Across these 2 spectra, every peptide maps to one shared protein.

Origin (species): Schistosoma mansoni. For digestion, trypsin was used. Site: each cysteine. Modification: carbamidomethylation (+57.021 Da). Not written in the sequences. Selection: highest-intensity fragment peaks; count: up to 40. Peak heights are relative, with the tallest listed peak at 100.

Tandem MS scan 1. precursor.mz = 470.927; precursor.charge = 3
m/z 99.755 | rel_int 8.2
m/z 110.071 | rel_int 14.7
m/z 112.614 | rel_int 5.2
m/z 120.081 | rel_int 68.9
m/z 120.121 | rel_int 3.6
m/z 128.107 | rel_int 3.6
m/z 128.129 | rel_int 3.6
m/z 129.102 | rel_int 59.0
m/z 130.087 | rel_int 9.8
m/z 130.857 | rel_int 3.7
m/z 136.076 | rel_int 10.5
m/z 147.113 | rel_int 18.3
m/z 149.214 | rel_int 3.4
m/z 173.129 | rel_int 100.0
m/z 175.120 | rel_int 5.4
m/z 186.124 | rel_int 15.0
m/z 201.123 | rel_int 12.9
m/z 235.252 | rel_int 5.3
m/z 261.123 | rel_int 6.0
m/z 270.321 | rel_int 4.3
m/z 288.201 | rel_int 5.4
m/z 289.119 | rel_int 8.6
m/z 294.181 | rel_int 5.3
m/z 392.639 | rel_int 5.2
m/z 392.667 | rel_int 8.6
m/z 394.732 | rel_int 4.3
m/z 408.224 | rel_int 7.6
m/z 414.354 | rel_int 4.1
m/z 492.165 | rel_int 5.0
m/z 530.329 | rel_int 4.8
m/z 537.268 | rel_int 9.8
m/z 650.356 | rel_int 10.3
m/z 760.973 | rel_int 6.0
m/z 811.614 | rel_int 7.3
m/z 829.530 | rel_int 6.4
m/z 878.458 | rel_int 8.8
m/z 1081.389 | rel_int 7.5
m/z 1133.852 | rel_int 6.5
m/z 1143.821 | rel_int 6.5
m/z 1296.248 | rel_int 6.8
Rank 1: SLFGKDLIENFK (confident)
Annotation: 120.081 -> imm. F | 129.102 -> y(1)-H2O | 130.087 -> y(1)-NH3 | 147.113 -> y(1) | 173.129 -> a(2) | 186.124 -> int(GK) | 201.123 -> b(2) | 294.181 -> y(2) | 408.224 -> y(3) | 537.268 -> y(4) | 650.356 -> y(5) | 878.458 -> y(7)

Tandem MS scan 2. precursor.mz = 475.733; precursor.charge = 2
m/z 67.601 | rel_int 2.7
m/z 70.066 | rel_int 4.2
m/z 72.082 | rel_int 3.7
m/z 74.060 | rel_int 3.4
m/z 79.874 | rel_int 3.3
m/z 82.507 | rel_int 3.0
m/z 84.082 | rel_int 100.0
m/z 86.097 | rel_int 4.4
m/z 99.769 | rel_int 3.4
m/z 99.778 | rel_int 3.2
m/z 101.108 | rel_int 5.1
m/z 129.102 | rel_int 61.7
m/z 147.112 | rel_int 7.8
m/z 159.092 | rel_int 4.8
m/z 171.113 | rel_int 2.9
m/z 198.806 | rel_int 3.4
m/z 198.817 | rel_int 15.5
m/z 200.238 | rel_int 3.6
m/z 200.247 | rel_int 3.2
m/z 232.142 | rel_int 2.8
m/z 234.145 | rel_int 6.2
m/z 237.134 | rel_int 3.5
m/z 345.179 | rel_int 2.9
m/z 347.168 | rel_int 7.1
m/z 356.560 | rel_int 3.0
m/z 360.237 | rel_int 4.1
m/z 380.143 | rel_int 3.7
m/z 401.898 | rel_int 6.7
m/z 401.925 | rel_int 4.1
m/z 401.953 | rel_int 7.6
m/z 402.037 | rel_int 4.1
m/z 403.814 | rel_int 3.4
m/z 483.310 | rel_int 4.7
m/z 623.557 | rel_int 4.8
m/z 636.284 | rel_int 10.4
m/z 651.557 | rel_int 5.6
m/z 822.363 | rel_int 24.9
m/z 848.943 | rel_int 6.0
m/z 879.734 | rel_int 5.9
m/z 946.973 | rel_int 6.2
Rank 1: KWGTDESK (confident)
Annotation: 74.060 -> imm. T | 84.082 -> imm. K-NH3 | 101.108 -> a(1) | 129.102 -> y(1)-H2O | 147.112 -> y(1) | 159.092 -> imm. W | 234.145 -> y(2) | 345.179 -> y(3)-H2O | 636.284 -> y(6) | 822.363 -> y(7)

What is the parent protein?
Annexin (G4VI62).

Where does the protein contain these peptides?
SLFGKDLIENFK (70-81), KWGTDESK (197-204).

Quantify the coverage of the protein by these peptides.
6%, that is 20 of 331 residues.